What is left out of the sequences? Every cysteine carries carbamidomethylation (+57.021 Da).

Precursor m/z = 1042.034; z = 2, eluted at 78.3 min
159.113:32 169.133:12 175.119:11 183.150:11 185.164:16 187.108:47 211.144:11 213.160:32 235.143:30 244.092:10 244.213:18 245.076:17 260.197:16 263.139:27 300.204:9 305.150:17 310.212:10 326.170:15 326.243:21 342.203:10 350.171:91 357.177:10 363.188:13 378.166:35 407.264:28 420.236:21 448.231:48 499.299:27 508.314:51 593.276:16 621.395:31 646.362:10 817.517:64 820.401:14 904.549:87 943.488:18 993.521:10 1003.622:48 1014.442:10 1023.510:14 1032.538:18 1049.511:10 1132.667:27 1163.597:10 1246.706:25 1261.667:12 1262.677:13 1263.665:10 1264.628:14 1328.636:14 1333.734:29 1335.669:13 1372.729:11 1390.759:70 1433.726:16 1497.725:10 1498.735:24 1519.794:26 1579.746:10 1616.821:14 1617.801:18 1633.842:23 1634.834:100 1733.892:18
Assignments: 260.197 = y2 +LK; 407.264 = y3 +F; 508.314 = y4 +T; 621.395 = y5 +I; 817.517 = y7 +PV; 904.549 = y8 +S; 1003.622 = y9 +V; 1132.667 = y10 +E; 1246.706 = y11 +N; 1333.734 = y12 +S; 1390.759 = y13 +G; 1519.794 = y14 +E; 1634.834 = y15 +D; 1733.892 = y16 +V; 187.108 = b2 +SV; 350.171 = b3 +Y; 1616.821 = y15-H2O; 1617.801 = y15-NH3; 159.113 = a2; 185.164 = VI-CO internal; 213.160 = VI internal; 235.143 = VY-CO internal; 244.092 = NE internal; 245.076 = DE internal; 263.139 = VY internal; 310.212 = PVI internal; 378.166 = YVD internal
Best match: SVYVDEGSNEVSPVITFLK - 99%
Monoisotopic mass: 2082.0521 Da
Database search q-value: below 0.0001
Observed mass: 2082.053 Da

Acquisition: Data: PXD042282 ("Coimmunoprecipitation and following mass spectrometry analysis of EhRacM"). The material is from Entamoeba histolytica HM-1:IMSS. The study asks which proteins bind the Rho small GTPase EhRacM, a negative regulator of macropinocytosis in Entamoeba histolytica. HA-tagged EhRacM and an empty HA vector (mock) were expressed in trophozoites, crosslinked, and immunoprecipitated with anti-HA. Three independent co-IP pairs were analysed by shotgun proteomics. The sample: strain: HM-1:IMSS; material: trophozoites; genotype: HA-EhRacM overexpression; treatment: DSP crosslinking; medium: BIS medium; extract: anti-HA co-immunoprecipitation eluate. Digestion was done with trypsin. Spectrometer: Orbitrap Fusion Lumos.